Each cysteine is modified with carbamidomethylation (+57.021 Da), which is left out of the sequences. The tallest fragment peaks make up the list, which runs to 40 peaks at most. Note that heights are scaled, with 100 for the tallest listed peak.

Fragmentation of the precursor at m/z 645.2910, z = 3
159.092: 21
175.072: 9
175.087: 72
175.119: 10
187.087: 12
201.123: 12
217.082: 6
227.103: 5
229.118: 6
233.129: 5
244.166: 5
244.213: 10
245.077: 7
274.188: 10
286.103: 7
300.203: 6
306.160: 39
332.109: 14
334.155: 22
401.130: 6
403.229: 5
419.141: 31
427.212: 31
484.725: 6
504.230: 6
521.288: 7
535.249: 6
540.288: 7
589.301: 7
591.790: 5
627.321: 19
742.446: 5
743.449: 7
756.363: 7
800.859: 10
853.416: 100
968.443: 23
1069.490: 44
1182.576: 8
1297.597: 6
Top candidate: FWSSEDITDPESHEVR - 99%
PTMs: none; Calculated monoisotopic mass: 1932.8490 Da; Explained intensity: 75%; Bonds covered: 12 of 15; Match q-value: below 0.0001; Protein match: Beta-hexosaminidase subunit beta (HEXB, Q86M34); Observed mass: 1932.851 Da; Residues whose order the peaks leave open: F1-W2, S3-E5
Labelled peaks:
m/z 159.092: immonium W
m/z 175.072: int SS
m/z 175.119: y1+
m/z 201.123: int DI-CO
m/z 217.082: int SE
m/z 227.103: int PE
m/z 229.118: int DI
m/z 245.077: int ED
m/z 274.188: y2+
m/z 306.160: a2+
m/z 332.109: int SED
m/z 334.155: b2+
m/z 403.229: y3+
m/z 419.141: int SSED
m/z 427.212: y7++
m/z 484.725: y8++
m/z 535.249: y9++
m/z 540.288: y4+
m/z 591.790: y10++
m/z 627.321: y5+
m/z 756.363: y6+
m/z 800.859: y14++
m/z 853.416: y7+
m/z 968.443: y8+
m/z 1069.490: y9+
m/z 1182.576: y10+
m/z 1297.597: y11+

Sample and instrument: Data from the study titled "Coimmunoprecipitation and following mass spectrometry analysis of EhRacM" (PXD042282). The sample is from Entamoeba histolytica HM-1:IMSS. The study asks which proteins bind the Rho small GTPase EhRacM, a negative regulator of macropinocytosis in Entamoeba histolytica. HA-tagged EhRacM and an empty HA vector (mock) were expressed in trophozoites, crosslinked, and immunoprecipitated with anti-HA. Three independent co-IP pairs were analysed by shotgun proteomics. Proteins were cut into peptides with trypsin. Acquisition instrument: Orbitrap Fusion Lumos.